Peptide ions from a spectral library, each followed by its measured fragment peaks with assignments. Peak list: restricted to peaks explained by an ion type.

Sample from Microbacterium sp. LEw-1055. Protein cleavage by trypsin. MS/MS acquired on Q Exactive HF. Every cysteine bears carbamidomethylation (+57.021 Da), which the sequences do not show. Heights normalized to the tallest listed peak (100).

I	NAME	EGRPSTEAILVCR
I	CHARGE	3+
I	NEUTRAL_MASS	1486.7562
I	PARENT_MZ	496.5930
112.09;5 = immonium R-NH3,
133.04;5 = immonium C(cam),
158.09;6 = y1-NH3+,
175.12;40 = y1+,
318.12;30 = y2-NH3+,
325.16;6 = b3-H2O+,
335.15;30 = y2+,
343.17;8 = b3+,
417.20;5 = y3-NH3+,
434.22;79 = y3+,
530.28;6 = y4-NH3+,
547.30;100 = y4+,
610.29;19 = b6-H2O+,
660.38;24 = y5+,
729.35;8 = a7+,
731.42;5 = y6+,
739.33;16 = b7-H2O+,
757.35;34 = b7+,
800.39;14 = a8+,
828.39;35 = b8+,
913.48;9 = a9+,
941.47;6 = b9+
//
ID confidence: 99%